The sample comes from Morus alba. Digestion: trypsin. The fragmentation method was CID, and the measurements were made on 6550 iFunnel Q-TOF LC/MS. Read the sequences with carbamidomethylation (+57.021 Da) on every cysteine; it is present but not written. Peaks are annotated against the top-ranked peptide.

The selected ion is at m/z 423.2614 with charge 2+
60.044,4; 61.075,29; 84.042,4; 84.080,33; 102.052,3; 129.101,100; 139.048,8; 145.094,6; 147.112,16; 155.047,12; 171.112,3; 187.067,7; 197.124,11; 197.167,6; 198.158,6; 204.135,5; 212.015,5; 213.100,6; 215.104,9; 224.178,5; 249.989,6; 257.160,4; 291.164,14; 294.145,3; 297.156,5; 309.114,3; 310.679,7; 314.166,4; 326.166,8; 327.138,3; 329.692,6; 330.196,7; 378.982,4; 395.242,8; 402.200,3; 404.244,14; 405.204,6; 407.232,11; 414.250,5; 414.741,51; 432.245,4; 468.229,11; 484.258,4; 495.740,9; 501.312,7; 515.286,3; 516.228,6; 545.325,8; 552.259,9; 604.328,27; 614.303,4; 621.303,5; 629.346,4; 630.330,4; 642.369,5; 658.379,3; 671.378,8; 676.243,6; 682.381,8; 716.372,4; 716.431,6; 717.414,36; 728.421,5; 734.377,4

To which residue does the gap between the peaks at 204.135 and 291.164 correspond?
Measured gap 87.029 versus residue mass 87.032: a match to serine (S).

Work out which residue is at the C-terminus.
Lysine, written K.

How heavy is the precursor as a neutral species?
Neutral mass = 2 × (m/z − 1.00728) = 844.508 Da.

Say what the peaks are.
60.04 = imm. S; 84.04 = imm. E-H2O; 84.08 = imm. K-NH3; 129.10 = y1-H2O; 147.11 = y1; 204.14 = y2; 224.18 = b2-H2O; 291.16 = y3; 404.24 = y4; 414.25 = prec-H2O++; 414.74 = prec-NH3++; 515.29 = y5-H2O; 604.33 = y6; 642.37 = b6; 682.38 = b7-NH3; 717.41 = y7

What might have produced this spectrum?
1) KLAEISGK (99%)

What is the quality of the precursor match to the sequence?
With a calculated m/z of 423.2582, the error comes to +7.6 ppm.